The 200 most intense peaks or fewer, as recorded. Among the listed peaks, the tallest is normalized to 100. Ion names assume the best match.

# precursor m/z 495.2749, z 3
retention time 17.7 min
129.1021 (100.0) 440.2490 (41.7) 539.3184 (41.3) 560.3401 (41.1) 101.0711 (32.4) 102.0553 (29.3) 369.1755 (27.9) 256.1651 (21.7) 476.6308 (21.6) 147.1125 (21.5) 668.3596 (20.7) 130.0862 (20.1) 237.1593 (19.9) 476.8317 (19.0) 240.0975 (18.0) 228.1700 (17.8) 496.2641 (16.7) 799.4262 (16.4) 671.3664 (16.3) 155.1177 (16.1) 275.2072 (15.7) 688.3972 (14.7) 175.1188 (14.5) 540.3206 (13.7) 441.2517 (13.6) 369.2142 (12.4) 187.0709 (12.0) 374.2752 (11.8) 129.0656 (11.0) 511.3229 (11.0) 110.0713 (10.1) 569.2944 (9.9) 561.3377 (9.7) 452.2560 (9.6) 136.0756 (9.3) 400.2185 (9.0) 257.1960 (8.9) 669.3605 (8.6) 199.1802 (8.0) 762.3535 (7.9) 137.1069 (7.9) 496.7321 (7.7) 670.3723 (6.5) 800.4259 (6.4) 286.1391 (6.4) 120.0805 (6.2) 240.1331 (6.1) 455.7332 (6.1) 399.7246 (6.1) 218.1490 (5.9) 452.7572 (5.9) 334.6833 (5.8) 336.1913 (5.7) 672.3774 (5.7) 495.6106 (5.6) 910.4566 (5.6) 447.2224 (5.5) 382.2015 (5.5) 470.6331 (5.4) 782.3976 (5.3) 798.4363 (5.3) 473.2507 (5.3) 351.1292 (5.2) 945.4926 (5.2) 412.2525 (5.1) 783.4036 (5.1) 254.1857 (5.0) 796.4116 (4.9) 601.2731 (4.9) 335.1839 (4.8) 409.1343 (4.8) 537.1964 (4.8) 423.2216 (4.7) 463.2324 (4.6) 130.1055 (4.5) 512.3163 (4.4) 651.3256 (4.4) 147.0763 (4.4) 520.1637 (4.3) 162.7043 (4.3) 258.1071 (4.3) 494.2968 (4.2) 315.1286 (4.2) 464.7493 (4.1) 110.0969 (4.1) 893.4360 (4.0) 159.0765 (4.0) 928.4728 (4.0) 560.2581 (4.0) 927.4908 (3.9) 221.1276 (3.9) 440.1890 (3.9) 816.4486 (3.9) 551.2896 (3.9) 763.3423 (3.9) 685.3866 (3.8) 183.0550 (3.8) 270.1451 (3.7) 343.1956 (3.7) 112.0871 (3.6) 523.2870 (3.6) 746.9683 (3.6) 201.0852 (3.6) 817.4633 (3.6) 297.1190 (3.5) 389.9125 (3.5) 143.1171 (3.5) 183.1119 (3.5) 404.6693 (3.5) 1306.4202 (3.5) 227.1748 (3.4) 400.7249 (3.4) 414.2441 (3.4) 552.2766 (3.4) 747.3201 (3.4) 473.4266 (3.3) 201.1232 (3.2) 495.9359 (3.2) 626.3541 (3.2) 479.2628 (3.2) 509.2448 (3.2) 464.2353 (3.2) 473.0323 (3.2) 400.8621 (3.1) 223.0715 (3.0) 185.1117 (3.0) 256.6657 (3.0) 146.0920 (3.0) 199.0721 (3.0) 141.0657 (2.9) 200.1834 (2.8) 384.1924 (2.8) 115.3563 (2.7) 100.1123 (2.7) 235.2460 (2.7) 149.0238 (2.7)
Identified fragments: 147.1125 y1 +K, 275.2072 y2 +K, 374.2752 y3 +V, 560.3401 y5 +GE, 688.3972 y6 +Q, 816.4486 y7 +Q, 945.4926 y8 +E, 473.2507 y8++, 254.1857 b2 +[Delta:H(2)C(2)]-VK, 369.2142 b3 +D, 185.1117 b3++, 440.2490 b4 +A, 539.3184 b5 +V, 668.3596 b6 +E, 334.6833 b6++, 796.4116 b7 +Q, 129.1021 y1-H2O, 130.0862 y1-NH3, 257.1960 y2-H2O, 671.3664 y6-NH3, 336.1913 y6-NH3++, 799.4262 y7-NH3, 399.7246 y7-H2O++, 400.2185 y7-NH3++, 927.4908 y8-H2O, 928.4728 y8-NH3, 237.1593 b2-NH3, 423.2216 b4-NH3, 412.2525 a4, 511.3229 a5, 286.1391 internal DAV, 297.1190 internal QGE-H2O, 315.1286 internal QGE, 101.0711 Imm-Q, 102.0553 Imm-E, 130.1055 y1-H2O M+1, 335.1839 b6++ M+1, 441.2517 b4 M+1, 540.3206 b5 M+1, 669.3605 b6 M+1, 800.4259 y7-NH3 M+1
Best candidate: [Delta:H(2)C(2)]-VKDAVEQQGEVKK
Confidence: 90%
Modified residues: an acetaldehyde adduct on the N-terminus | Calculated mass: 1482.8042 Da | Mass error: -0.9 ppm | Cleavages seen: 10 of 12 | Protein match: Cell growth-regulating nucleolar protein (LYAR, Q9NX58) | Location: 174-186 | Species: Homo sapiens | Residues the ladder does not order: V1-K2, G9-E10

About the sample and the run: Sample origin: Homo sapiens. Digest: trypsin. Mass spectrometer: Orbitrap Exploris 240. Fragmentation method: HCD.